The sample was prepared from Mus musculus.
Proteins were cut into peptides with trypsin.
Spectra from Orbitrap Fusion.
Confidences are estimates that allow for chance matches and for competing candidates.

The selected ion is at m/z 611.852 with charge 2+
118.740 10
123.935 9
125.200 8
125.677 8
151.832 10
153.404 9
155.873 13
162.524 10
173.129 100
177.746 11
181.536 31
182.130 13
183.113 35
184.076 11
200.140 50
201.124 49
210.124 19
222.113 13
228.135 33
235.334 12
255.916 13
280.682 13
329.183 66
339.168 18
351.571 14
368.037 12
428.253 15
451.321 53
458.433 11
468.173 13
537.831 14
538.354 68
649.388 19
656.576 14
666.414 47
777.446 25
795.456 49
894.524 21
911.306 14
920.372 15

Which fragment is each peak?
451.321 = y1, 538.354 = y2, 666.414 = y3, 795.456 = y4, 894.524 = y5, 201.124 = b2, 329.183 = b3, 428.253 = b4, 649.388 = y3-17, 777.446 = y4-18, 183.113 = b2-18, 173.129 = a2, 200.140 = int VQ-28, 228.135 = int VQ

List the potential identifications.
TVQVEQSK[TMTpro]
Confidence: 0.99

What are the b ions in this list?
b2, b3 and b4.

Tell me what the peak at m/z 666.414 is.
Peak at m/z 666.414, assigned y3: the last 3 residues (QSK), charge 1+.